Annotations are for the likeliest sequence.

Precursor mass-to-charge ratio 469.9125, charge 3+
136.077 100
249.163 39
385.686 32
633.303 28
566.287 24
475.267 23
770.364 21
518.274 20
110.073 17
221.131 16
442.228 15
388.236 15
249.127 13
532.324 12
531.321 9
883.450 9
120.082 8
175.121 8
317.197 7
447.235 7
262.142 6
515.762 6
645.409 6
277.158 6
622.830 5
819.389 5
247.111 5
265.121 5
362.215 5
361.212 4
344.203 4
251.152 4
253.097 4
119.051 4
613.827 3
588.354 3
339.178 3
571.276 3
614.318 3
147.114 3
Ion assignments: 110.073 H immonium, 120.082 F immonium, 136.077 Y immonium, 175.121 y(1), 221.131 internal-TF-CO, 249.127 internal-TF, 249.163 a(2), 251.152 internal-LH, 253.097 internal-HD, 277.158 b(2), 344.203 internal-LTF-H2O, 362.215 internal-LTF, 385.686 y(7)++, 442.228 y(8)++, 447.235 y(4), 515.762 y(9)++, 518.274 y(5), 566.287 y(10)++, 613.827 y(11)-H2O++, 614.318 y(11)-NH3++, 622.830 y(11)++, 633.303 y(6), 770.364 y(7), 883.450 y(8)
Best candidate: YLTFLHDAGTNR
Estimated probability: 0.99
Mods: none | Chemical formula: C63H94N18O19 | Calculated mass: 1406.6943 Da | Mass error: +15.2 ppm | Intensity explained: 78% | Backbone bonds with an ion: 9 of 11 | Precursor neutral mass: 1406.716 Da | Order taken from the database: G9-N11
Likely co-fragmented peptide: GIHSFYNLSAAAR, charge 3, m/z 469.58; its peaks: 317.197 y(3), 388.236 y(4), 475.267 y(5), 588.354 y(6), 819.389 b(7)

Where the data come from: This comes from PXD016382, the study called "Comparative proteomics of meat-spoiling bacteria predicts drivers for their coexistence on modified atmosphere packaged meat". Protease: trypsin. For these measurements the instrument was Q Exactive HF-X and fragmentation was done by HCD.